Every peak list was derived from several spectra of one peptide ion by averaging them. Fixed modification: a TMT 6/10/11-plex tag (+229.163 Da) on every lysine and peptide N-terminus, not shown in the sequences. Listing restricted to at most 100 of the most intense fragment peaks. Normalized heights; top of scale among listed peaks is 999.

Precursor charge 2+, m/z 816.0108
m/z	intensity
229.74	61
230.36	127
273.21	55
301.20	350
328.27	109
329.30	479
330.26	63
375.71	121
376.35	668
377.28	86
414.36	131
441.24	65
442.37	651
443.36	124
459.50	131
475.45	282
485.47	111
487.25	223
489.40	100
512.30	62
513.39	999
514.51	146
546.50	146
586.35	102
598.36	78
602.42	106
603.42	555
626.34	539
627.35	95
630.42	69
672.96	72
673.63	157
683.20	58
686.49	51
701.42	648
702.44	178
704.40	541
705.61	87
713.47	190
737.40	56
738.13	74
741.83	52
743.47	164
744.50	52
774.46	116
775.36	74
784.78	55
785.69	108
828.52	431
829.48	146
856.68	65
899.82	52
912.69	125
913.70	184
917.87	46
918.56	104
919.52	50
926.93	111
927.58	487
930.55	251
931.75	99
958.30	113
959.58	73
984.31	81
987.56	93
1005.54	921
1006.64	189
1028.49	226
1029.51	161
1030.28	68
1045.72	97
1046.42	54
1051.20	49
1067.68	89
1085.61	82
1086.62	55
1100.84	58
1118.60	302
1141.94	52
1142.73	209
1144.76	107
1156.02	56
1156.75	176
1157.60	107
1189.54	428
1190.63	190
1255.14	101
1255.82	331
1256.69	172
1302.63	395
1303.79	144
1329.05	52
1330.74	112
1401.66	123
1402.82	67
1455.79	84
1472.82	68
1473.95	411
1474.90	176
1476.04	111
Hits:
* VIAISDVTGAVK (very strong)
Modifications: only the fixed ones
Chemical formula: C68[13C]8H133N15[15N]2O21
Explained intensity: 64%
Assignments:
376.35 → y1
475.45 → y2
546.50 → y3
603.42 → y4
704.40 → y5
918.56 → y7
1005.54 → y8
1118.60 → y9
1189.54 → y10
1302.63 → y11
329.30 → b1
442.37 → b2
513.39 → b3
626.34 → b4
713.47 → b5
828.52 → b6
927.58 → b7
1028.49 → b8
1085.61 → b9
1156.75 → b10
1255.82 → b11
686.49 → y5-18
987.56 → y8-18
1100.84 → y9-18
1067.68 → b9-18
301.20 → a1
414.36 → a2
485.47 → a3
598.36 → a4
586.35 → y4-17 or y10-18^2
377.28 → y1 M+1
443.36 → b2 M+1
514.51 → b3 M+1
627.35 → b4 M+1
829.48 → b6 M+1
919.52 → y7 M+1
1006.64 → y8 M+1
1029.51 → b8 M+1
1086.62 → b9 M+1
1157.60 → b10 M+1
1190.63 → y10 M+1
1256.69 → b11 M+1
1303.79 → y11 M+1

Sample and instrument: Sample: Zea mays. The method of fragmentation was CID. Low-resolution MS/MS; allow 0.5 m/z on fragment masses.